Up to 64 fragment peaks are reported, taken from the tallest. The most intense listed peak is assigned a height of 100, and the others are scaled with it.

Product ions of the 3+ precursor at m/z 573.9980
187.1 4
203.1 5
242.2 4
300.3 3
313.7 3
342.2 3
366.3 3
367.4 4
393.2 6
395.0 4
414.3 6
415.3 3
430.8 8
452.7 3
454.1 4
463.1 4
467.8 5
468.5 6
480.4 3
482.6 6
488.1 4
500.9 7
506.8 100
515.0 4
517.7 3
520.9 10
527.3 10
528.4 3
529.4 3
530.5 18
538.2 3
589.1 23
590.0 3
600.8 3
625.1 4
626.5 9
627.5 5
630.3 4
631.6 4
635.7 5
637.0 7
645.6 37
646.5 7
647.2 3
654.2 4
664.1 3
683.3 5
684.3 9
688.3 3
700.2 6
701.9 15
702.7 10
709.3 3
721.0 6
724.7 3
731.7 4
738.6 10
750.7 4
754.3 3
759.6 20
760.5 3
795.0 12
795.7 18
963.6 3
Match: RQELVGKIDHILDAL
P(correct): 0.99
Other possibilities: none close
Modifications: none
Formula: C76H130N22O23
Calculated monoisotopic mass: 1718.9679 Da
Precursor error: +2.5 ppm
Share of listed intensity explained: 52%
Cleavages seen: 9 of 14
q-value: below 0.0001
From protein: Dolichyl-diphosphooligosaccharide--protein glycosyltransferase subunit 1 (RPN1, A0AAA9TFB6)
Identified fragments:
203.1	y2
414.3	b3
506.8	b13^3+
527.3	b4
528.4	b4 isotope
530.5	b14^3+
589.1	b10^2+
626.5	b5
645.6	b11^2+
683.3	b6
701.9	b12^2+
759.6	b13^2+
795.0	b14^2+

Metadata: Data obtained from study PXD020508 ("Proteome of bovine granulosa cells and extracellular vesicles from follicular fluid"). The biological material was derived from Bos taurus. The sample: material: follicular fluid extracellular vesicles; setting: small antral follicles 3-6 mm; extract: SDS-PAGE 10 bands, in-gel trypsin digest. The peptides result from digestion with trypsin. The mass spectrometer was LTQ Orbitrap Velos. Low-resolution MS/MS; allow 0.5 m/z on fragment masses.